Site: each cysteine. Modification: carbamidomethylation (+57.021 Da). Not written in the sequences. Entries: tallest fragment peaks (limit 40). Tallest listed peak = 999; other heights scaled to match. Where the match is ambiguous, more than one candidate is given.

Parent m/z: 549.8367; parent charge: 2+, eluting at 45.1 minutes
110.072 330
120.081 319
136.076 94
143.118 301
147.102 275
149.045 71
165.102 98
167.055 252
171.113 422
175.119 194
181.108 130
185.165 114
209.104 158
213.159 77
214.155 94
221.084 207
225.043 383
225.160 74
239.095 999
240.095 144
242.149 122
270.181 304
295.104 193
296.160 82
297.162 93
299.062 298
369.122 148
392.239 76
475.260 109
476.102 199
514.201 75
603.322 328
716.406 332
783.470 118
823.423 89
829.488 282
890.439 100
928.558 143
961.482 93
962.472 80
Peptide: AVVLIQTQAR
Confidence in the match: 99%
Runners-up: none
Mods: none
Error: +2.9 ppm
Matched intensity: 30%
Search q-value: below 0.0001
Protein match: Protein kinase domain-containing protein (CHLRE_03g164250v5, A0A2K3DWM0)
Organism: Chlamydomonas reinhardtii
Fragment ions: b2 at 171.113, y6 at 716.406, y5 at 603.322, b3 at 270.181, a2 at 143.118, y7 at 829.488, y1 at 175.119, y8 at 928.558, y4 at 475.260

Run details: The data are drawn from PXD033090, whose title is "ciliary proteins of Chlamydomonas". Sample organism: Chlamydomonas reinhardtii. Enzyme: trypsin. The fragmentation method was HCD, and the measurements were made on Q Exactive HF.